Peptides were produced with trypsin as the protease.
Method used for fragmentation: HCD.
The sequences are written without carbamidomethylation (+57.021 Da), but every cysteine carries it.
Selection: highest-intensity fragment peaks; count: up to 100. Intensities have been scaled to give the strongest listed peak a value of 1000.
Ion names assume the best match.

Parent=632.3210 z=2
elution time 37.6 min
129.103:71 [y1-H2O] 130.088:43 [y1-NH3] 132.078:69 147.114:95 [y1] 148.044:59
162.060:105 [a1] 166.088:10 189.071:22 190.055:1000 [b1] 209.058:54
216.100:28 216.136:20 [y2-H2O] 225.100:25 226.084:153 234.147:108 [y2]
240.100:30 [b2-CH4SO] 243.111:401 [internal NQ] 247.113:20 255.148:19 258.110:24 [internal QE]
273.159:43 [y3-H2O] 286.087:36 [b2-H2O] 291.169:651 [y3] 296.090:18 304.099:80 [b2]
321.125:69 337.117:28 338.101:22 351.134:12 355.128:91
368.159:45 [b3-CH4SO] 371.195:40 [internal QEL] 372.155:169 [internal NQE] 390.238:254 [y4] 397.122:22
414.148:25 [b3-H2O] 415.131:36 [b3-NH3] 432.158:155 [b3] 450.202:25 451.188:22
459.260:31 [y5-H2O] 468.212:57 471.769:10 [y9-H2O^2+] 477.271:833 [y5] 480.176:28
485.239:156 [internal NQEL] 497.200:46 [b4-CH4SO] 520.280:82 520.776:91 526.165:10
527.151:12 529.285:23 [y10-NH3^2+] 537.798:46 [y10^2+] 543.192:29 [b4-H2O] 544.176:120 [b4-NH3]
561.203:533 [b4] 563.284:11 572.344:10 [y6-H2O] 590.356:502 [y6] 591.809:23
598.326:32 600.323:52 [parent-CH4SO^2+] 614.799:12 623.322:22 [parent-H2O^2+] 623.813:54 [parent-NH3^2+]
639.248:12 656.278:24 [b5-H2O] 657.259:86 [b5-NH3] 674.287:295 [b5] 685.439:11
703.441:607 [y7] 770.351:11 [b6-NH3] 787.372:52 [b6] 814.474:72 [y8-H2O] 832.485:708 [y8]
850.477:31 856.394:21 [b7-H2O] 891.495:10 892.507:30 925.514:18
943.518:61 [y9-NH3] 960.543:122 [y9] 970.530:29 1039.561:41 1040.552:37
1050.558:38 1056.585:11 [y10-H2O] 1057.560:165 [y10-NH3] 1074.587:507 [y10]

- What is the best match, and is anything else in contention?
  (ac)-M(ox)NQELLSVGSK - 0.99

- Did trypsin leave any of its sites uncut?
  None were missed.

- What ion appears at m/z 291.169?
  The identity of the m/z 291.169 peak is y3: the last 3 residues (GSK), charge 1+.

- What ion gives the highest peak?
  Ion b1 is the peak at m/z 190.055: the first residue (M), charge 1+.

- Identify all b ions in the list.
  b1, b2, b3, b4, b5 and b6.